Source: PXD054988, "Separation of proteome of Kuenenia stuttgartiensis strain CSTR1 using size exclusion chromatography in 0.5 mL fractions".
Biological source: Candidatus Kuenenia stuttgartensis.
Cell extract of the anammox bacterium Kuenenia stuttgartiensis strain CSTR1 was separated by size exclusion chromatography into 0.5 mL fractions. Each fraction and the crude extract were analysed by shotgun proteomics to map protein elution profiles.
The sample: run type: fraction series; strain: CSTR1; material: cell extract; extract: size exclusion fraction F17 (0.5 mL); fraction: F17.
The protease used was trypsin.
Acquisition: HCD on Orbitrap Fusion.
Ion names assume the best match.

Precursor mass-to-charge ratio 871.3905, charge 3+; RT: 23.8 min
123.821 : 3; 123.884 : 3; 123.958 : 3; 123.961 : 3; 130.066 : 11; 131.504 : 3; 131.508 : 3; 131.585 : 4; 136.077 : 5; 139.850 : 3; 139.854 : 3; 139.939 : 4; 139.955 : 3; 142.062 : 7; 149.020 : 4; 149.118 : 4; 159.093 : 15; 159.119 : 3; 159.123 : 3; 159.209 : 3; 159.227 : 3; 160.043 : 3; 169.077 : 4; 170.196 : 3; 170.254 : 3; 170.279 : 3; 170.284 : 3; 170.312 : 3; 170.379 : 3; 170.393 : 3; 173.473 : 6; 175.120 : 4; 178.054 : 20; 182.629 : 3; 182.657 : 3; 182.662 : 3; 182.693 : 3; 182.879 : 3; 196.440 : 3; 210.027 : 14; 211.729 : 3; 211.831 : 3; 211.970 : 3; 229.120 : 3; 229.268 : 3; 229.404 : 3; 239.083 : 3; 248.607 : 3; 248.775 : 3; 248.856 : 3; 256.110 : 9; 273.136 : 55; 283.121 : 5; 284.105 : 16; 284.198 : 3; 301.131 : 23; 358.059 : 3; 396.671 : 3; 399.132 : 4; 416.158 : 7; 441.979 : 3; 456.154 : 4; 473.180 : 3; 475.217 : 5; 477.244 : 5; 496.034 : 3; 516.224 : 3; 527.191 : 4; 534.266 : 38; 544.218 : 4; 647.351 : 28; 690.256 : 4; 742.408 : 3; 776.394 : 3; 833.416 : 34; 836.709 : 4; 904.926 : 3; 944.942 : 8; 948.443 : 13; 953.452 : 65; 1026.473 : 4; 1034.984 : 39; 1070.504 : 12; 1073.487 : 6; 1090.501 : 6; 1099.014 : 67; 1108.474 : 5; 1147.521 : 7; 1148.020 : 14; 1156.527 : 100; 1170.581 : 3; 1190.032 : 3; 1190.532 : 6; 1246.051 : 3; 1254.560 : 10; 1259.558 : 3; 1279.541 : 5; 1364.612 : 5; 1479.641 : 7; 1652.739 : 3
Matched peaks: y1 +R at 175.120 | y5 at 477.244 | y6 +G at 534.266 | y7 +I at 647.351 | y8 +E at 776.394 | y9 +G at 833.416 | y10 +D at 948.443 | y11 +C(cam) at 1108.474 | y13 +GN at 1279.541 | y16 +PIY at 1652.739 | y17^2+ +R at 904.926 | y18^2+ +P at 953.452 | y19^2+ +Y at 1034.984 | y20^2+ +A at 1070.504 | y21^2+ +G at 1099.014 | y22^2+ +D at 1156.527 | b2 +NW at 301.131 | b3 +D at 416.158 | b4 +G at 473.180 | b5 +A at 544.218 | b10 at 1170.581 | y18-NH3^2+ at 944.942 | y19-NH3^2+ at 1026.473 | y21-NH3^2+ at 1090.501 | y22-NH3^2+ at 1148.020 | b2-H2O at 283.121 | b2-NH3 at 284.105 | b3-NH3 at 399.132 | b4-NH3 at 456.154 | b5-NH3 at 527.191 | b6-NH3 at 690.256 | a2 at 273.136 | a5 at 516.224 | imm(Y) at 136.077 | imm(W) at 159.093
Peptide call: NWDGAYPRPIYGNC(cam)DGEIGGTSGR 99%
Monoisotopic mass: 2611.1510 Da; Error: -0.5 ppm; Bonds covered: 17 of 23; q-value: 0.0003; Source protein: Hydrazine synthase subunit alpha (kuste2861, Q1Q0T2); Residues: 290-313; Measured neutral mass: 2611.150 Da; Peptide ends: one end was not made by the enzyme; Order not fixed by the main ion series: N1-W2, P9-I10, G12-N13, G20-G23